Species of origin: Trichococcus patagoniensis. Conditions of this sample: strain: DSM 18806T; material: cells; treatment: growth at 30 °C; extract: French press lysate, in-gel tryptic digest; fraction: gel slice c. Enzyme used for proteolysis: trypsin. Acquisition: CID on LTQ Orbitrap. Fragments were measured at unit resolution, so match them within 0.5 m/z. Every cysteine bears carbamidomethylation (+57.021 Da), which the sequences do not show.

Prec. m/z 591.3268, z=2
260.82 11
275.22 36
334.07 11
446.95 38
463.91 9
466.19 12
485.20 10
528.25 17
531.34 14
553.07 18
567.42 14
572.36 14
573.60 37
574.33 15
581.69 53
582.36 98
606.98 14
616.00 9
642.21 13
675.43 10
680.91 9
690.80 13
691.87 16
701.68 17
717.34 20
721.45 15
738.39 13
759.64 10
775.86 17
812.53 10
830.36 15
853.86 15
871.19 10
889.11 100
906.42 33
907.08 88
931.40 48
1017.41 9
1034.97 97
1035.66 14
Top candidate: SYTITDIIKQ (confident)
PTMs: none
Error: +4.3 ppm
Explained intensity: 26%
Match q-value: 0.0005
Species: Trichococcus patagoniensis
Measured neutral mass: 1180.639 Da
Order not fixed by the main ion series: S1-Y2, T5-I8
Peak assignments: 275.22 (y2) | 334.07 (b3-H2O) | 466.19 (y8++) | 582.36 (prec-H2O++) | 717.34 (y6) | 830.36 (y7) | 931.40 (y8) | 1017.41 (b9-H2O) | 1035.66 (b9)